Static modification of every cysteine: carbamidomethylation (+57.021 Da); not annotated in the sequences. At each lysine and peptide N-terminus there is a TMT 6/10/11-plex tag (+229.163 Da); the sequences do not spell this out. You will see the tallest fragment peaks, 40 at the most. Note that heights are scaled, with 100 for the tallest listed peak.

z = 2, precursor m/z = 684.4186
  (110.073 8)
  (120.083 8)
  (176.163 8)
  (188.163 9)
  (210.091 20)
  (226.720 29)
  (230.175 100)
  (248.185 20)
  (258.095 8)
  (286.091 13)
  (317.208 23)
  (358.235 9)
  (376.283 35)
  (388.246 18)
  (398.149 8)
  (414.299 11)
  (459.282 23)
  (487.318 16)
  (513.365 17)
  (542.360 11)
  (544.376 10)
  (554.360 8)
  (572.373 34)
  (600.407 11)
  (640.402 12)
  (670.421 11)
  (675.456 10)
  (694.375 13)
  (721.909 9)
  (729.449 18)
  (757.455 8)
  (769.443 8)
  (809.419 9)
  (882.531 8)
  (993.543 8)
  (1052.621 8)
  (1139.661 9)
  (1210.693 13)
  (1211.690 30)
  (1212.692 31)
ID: SYVDNLAK, 0.90
Formula: C56[13C]8H104N12[15N]2O18; Calculated mass: 1366.7862 Da; Precursor mass error: +26.6 ppm; Bonds covered: 3 of 7
Labelled peaks:
- 230.175: tag ion
- 317.208: b1
- 376.283: y1
- 694.375: b4

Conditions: This sample is of Arabidopsis thaliana origin. Experimental condition: material: whole seedlings. The proteins had been digested by trypsin. Instrument: Q Exactive (fragmentation by HCD).